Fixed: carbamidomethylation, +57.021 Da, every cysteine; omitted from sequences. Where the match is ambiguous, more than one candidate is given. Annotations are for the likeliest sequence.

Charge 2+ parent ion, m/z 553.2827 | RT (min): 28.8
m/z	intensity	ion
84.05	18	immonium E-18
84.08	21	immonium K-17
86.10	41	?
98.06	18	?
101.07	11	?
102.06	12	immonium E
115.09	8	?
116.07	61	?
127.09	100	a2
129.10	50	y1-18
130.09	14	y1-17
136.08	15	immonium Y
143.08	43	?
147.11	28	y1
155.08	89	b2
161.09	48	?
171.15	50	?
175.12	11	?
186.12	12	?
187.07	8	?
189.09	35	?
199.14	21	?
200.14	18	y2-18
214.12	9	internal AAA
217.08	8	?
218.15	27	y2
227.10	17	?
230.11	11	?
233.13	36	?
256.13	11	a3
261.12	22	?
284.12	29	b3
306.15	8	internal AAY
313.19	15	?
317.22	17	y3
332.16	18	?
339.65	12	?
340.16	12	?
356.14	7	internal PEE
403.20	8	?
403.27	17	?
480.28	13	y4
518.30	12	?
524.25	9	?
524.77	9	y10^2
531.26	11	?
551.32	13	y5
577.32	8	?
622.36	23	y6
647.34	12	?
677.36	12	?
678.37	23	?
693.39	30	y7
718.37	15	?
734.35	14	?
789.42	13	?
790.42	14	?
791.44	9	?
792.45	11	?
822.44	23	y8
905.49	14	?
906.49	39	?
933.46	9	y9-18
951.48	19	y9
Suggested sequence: GPEEAAAYVAK, probability 99%
PTMs: none
Precursor mass error: +5.2 ppm
Bonds covered: 10 of 10
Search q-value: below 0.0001
Source protein: Aspartyl/glutamyl-tRNA(Asn/Gln) amidotransferase subunit B (gatB, A1B3C9)
Species: Paracoccus denitrificans
Residues whose order the peaks leave open: none
Further peaks fit a co-eluting peptide: STPYAAQM[Oxidation]AAEDAGKK, charge 3, m/z 552.26; its peaks: 189.09 is b2 | 403.27 is y4 | 518.30 is y5 | 647.34 is y6 | 718.37 is y7

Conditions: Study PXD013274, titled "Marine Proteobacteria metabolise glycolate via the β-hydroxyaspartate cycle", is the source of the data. Sampled organism(s): Paracoccus denitrificans PD1222. Sample details: strain: PD1222; material: cells; time: mid-exponential phase; extract: SDS lysate, tryptic peptides (SP3). Proteolytic enzyme: trypsin. Data were collected on Q Exactive.